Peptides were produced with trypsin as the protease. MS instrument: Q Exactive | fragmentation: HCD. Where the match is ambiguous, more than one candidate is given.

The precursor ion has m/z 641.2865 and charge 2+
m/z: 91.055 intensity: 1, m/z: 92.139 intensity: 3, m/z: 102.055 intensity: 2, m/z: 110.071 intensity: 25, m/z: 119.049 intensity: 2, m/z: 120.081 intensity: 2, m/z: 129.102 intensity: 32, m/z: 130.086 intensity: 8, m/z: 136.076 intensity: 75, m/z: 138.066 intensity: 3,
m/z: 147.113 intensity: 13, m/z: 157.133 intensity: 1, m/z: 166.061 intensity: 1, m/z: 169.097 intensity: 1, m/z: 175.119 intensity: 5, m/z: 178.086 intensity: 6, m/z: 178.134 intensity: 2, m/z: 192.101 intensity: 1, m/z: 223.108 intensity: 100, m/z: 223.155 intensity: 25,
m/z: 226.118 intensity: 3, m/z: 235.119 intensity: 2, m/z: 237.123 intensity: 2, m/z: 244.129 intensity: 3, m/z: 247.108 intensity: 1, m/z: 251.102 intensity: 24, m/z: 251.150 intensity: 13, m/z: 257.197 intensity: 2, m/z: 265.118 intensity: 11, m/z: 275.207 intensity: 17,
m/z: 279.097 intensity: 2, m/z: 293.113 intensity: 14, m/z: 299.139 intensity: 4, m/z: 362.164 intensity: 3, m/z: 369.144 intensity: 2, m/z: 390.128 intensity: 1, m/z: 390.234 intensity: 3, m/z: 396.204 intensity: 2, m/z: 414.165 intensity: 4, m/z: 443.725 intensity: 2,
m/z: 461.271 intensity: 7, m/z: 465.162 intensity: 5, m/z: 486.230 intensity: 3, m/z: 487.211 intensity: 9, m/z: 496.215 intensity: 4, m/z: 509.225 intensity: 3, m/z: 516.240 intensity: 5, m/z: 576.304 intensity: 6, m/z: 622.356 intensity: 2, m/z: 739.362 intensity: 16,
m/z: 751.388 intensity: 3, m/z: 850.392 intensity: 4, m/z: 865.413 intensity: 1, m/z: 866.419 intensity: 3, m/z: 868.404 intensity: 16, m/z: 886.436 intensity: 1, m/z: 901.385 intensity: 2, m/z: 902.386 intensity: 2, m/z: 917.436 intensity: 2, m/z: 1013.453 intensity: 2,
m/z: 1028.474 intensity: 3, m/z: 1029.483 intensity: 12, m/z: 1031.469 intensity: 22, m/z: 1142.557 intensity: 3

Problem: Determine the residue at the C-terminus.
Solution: K (lysine).

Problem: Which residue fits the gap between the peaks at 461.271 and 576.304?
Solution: The peaks are 115.033 apart, matching aspartate (D) with residue mass 115.027.

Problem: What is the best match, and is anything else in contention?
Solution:
1) SYYEYDADKK: 0.99

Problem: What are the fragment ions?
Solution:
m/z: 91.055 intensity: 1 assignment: none, m/z: 92.139 intensity: 3 assignment: none, m/z: 102.055 intensity: 2 assignment: immonium E, m/z: 110.071 intensity: 25 assignment: none, m/z: 119.049 intensity: 2 assignment: none, m/z: 120.081 intensity: 2 assignment: none, m/z: 129.102 intensity: 32 assignment: y1-H2O+, m/z: 130.086 intensity: 8 assignment: y1-NH3+, m/z: 136.076 intensity: 75 assignment: immonium Y, m/z: 138.066 intensity: 3 assignment: none,
m/z: 147.113 intensity: 13 assignment: y1+, m/z: 157.133 intensity: 1 assignment: none, m/z: 166.061 intensity: 1 assignment: none, m/z: 169.097 intensity: 1 assignment: none, m/z: 175.119 intensity: 5 assignment: none, m/z: 178.086 intensity: 6 assignment: none, m/z: 178.134 intensity: 2 assignment: none, m/z: 192.101 intensity: 1 assignment: none, m/z: 223.108 intensity: 100 assignment: a2+, m/z: 223.155 intensity: 25 assignment: none,
m/z: 226.118 intensity: 3 assignment: none, m/z: 235.119 intensity: 2 assignment: none, m/z: 237.123 intensity: 2 assignment: none, m/z: 244.129 intensity: 3 assignment: DK internal, m/z: 247.108 intensity: 1 assignment: none, m/z: 251.102 intensity: 24 assignment: b2+, m/z: 251.150 intensity: 13 assignment: none, m/z: 257.197 intensity: 2 assignment: y2-H2O+, m/z: 265.118 intensity: 11 assignment: YE-CO internal, m/z: 275.207 intensity: 17 assignment: y2+,
m/z: 279.097 intensity: 2 assignment: YD internal, m/z: 293.113 intensity: 14 assignment: YE internal, m/z: 299.139 intensity: 4 assignment: none, m/z: 362.164 intensity: 3 assignment: none, m/z: 369.144 intensity: 2 assignment: none, m/z: 390.128 intensity: 1 assignment: none, m/z: 390.234 intensity: 3 assignment: y3+, m/z: 396.204 intensity: 2 assignment: none, m/z: 414.165 intensity: 4 assignment: b3+, m/z: 443.725 intensity: 2 assignment: none,
m/z: 461.271 intensity: 7 assignment: y4+, m/z: 465.162 intensity: 5 assignment: YDAD internal, m/z: 486.230 intensity: 3 assignment: none, m/z: 487.211 intensity: 9 assignment: none, m/z: 496.215 intensity: 4 assignment: none, m/z: 509.225 intensity: 3 assignment: none, m/z: 516.240 intensity: 5 assignment: y8++, m/z: 576.304 intensity: 6 assignment: y5+, m/z: 622.356 intensity: 2 assignment: none, m/z: 739.362 intensity: 16 assignment: y6+,
m/z: 751.388 intensity: 3 assignment: none, m/z: 850.392 intensity: 4 assignment: y7-H2O+, m/z: 865.413 intensity: 1 assignment: none, m/z: 866.419 intensity: 3 assignment: none, m/z: 868.404 intensity: 16 assignment: y7+, m/z: 886.436 intensity: 1 assignment: none, m/z: 901.385 intensity: 2 assignment: none, m/z: 902.386 intensity: 2 assignment: none, m/z: 917.436 intensity: 2 assignment: none, m/z: 1013.453 intensity: 2 assignment: y8-H2O+,
m/z: 1028.474 intensity: 3 assignment: none, m/z: 1029.483 intensity: 12 assignment: none, m/z: 1031.469 intensity: 22 assignment: y8+, m/z: 1142.557 intensity: 3 assignment: none

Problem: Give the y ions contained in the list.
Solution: y1, y2, y3, y4, y5, y6, y7 and y8.

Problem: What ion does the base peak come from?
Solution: The peak at m/z 223.108 comes from a2+, that is, the first 2 residues (SY), charge 1+, minus CO.

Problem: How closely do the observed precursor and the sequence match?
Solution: A theoretical m/z of 641.2853 puts the error at +1.8 ppm.